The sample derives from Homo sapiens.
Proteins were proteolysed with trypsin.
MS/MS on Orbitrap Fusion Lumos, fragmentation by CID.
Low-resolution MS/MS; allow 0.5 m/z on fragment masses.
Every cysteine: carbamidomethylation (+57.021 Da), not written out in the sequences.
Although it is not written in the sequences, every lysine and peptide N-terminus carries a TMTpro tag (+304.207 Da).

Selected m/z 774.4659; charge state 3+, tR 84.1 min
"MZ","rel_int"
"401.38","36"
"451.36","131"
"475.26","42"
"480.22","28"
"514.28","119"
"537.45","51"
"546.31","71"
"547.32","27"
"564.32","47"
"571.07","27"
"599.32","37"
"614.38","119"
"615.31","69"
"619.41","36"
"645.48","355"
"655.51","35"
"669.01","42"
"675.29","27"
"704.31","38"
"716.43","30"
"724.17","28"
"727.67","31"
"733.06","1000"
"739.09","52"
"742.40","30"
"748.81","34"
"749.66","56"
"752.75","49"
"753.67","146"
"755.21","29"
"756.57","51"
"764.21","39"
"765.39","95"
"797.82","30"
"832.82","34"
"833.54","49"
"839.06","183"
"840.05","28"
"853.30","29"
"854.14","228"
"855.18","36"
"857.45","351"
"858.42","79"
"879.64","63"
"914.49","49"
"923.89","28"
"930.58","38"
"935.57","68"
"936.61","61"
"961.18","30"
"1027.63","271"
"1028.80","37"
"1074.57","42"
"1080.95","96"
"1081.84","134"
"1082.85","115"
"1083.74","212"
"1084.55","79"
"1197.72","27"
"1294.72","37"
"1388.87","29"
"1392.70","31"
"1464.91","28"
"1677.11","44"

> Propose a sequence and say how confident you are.
GLAVPDGPLGLPPKPER
Match confidence: 0.99

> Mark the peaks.
401.38 is y3, 475.26 is b2, 514.28 is y6²⁺, 546.31 is b3, 547.32 is b3 isotope, 599.32 is y8²⁺, 645.48 is b4, 733.06 is y11²⁺, 742.40 is b5, 833.54 is y4, 839.06 is y13²⁺, 857.45 is b6, 858.42 is b6 isotope, 914.49 is b7, 930.58 is y5, 961.18 is b14²⁺, 1027.63 is y6, 1028.80 is y6 isotope, 1197.72 is y8, 1294.72 is b11, 1464.91 is y11, 1677.11 is y13